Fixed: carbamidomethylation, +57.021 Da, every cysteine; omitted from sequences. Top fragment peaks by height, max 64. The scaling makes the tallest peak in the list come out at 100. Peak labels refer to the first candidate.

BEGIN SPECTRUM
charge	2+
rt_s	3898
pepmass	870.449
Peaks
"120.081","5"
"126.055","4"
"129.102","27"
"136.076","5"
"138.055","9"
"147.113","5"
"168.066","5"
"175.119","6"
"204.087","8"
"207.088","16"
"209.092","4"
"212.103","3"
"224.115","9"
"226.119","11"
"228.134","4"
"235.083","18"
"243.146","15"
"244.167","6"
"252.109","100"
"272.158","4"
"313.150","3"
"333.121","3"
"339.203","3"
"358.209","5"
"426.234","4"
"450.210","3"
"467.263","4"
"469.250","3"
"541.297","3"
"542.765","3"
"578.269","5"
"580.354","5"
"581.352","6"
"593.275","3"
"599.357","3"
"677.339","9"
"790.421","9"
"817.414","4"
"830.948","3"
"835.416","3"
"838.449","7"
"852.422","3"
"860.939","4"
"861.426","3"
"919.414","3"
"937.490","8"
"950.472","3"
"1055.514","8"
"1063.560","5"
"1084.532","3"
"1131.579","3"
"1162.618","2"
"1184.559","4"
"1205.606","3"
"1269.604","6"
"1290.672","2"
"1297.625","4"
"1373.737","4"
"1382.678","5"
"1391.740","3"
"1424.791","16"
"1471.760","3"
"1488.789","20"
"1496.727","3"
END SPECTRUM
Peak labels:
| m/z | ion |
|---|---|
| 244.167 | y2 |
| 358.209 | y3 |
| 599.357 | y5 |
| 950.472 | y8 |
| 1063.560 | y9 |
| 1162.618 | y10 |
| 1290.672 | y12 |
| 1391.740 | y13 |
| 1488.789 | y14 |
| 252.109 | b2 |
| 450.210 | b4 |
| 578.269 | b6 |
| 677.339 | b7 |
| 790.421 | b8 |
| 937.490 | b9 |
| 469.250 | b9²⁺ |
| 1084.532 | b10 |
| 542.765 | b10²⁺ |
| 1269.604 | b12 |
| 1382.678 | b13 |
| 1496.727 | b14 |
| 1373.737 | y13-H2O |
| 1424.791 | y14-CH4SO |
| 1471.760 | y14-NH3 |
| 235.083 | b2-NH3 |
| 1205.606 | b12-CH4SO |
| 224.115 | a2 |
| 838.449 | parent-CH4SO²⁺ |
| 212.103 | int(NP) |
| 228.134 | int(IN) |
| 243.146 | int(NK) |
| 313.150 | int(NPT) |
| 333.121 | int(M(+15.99)GQ) |
| 426.234 | int(PTGAV) |
| 120.081 | F immonium |
Candidate: HNPTGAVLFM(+15.99)GQINKP (99%)
Modified residues: oxidation on M10
Monoisotopic mass: 1738.8825 Da
Share of listed intensity explained: 64%
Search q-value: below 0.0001
Protein's organism: Homo sapiens
Stretches of unproven order: H1-N2, G5-A6, K15-P16

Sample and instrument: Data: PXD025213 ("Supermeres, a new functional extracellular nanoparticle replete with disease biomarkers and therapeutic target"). Taxon: Homo sapiens. The digest was prepared with trypsin. The spectra come from Q Exactive Plus, and fragmentation was by HCD.